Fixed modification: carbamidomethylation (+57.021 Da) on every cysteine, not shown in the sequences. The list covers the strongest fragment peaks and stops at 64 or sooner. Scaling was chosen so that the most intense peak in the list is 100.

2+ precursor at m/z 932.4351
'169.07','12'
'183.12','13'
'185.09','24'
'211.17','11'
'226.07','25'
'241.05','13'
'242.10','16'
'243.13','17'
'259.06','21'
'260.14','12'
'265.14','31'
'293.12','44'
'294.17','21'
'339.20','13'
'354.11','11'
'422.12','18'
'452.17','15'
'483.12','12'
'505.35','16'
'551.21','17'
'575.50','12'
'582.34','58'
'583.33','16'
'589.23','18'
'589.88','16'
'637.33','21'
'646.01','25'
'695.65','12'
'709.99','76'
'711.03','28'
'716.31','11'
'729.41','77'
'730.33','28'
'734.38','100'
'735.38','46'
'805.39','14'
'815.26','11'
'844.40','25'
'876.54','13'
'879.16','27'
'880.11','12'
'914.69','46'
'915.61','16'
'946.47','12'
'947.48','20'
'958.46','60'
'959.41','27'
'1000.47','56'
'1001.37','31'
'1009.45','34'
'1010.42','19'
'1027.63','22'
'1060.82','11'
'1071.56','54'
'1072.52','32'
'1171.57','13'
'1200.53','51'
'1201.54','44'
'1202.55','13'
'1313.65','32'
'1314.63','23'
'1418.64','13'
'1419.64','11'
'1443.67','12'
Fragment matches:
y6 729.41
y8 958.46
y5 582.34
y9 1071.56
y10 1200.53
b2 293.12
y10 13C 1201.54
y9 13C 1072.52
y11 1313.65
a2 265.14
y6 13C 730.33
y8 13C 959.41
y7 844.40
y1 185.09
y11 13C 1314.63
b3 422.12
b4 551.21
y5 13C 583.33
y3-H2O 339.20
Possible sequences:
#1 YEEELEINDFPQTAR(+10.01), firm, 99%
PTMs: a heavy SILAC label on R15; Chemical formula: C75[13C]6H120N16[15N]4O30; Precursor mass error: -0.3 ppm; Share of listed intensity explained: 41%; Protein's organism: Homo sapiens; Stretches of unproven order: Y1-E2, P11-A14

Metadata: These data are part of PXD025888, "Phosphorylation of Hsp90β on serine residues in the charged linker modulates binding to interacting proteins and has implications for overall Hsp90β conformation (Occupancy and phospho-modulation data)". Organism of origin: Homo sapiens. Instrument: Orbitrap Fusion. MS2 resolution: low (0.5 m/z tolerance).